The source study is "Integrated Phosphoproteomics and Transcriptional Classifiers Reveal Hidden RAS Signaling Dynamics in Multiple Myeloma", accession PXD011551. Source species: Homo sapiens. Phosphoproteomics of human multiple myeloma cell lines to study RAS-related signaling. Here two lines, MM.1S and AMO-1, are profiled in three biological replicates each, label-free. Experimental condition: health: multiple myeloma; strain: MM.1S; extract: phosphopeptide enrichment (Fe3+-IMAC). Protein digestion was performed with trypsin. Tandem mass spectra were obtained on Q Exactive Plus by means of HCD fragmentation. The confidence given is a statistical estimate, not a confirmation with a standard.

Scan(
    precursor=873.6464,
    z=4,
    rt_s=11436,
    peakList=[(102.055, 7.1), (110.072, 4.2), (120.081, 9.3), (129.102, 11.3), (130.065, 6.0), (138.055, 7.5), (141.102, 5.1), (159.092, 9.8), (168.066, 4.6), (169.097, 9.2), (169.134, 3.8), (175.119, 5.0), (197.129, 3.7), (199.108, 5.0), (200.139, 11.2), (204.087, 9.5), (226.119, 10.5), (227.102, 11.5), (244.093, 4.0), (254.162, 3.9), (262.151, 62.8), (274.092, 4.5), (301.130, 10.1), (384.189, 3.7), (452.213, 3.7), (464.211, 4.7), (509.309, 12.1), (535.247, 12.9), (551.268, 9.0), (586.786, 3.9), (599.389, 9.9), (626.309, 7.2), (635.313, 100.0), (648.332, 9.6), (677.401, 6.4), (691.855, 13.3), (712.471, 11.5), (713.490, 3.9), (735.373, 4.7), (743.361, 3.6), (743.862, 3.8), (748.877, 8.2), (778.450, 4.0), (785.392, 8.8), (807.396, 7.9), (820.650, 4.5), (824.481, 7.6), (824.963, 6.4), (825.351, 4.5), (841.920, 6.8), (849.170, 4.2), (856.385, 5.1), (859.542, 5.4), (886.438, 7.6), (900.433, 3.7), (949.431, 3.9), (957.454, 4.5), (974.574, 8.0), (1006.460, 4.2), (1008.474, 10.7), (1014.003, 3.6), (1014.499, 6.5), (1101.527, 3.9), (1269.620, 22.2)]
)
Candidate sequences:
* KKASALLFS[+79.9663]S[+79.9663]DEEDQWNIPASQTHLASDSR 99%
Modified residues: phosphorylation on S9 and phosphorylation on S10 | Formula: C143H225N41O57P2 | Mass error: +3.5 ppm | Cleavages seen: 18 of 29 | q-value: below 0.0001 | Neutral mass: 3490.556 Da
Peak annotations:
ion	m/z
imm E	102.055
imm H	110.072
imm F	120.081
b2++	129.102
PA-CO internal	141.102
imm W	159.092
PA internal	169.097
y1	175.119
KA internal	200.139
DQ internal	244.093
y2	262.151
WN internal	301.130
PASQ internal	384.189
y4	464.211
y5	535.247
y10++	551.268
y11++	586.786
b6	599.389
y12-H2O++	626.309
y12++	635.313
y6	648.332
y13++	691.855
b7	712.471
y14++	748.877
y7	785.392
y15++	841.920
b15-H3PO4++	856.385
b8	859.542
y8	886.438
b16-H3PO4++	949.431
y9	1014.499
y10	1101.527
y12	1269.620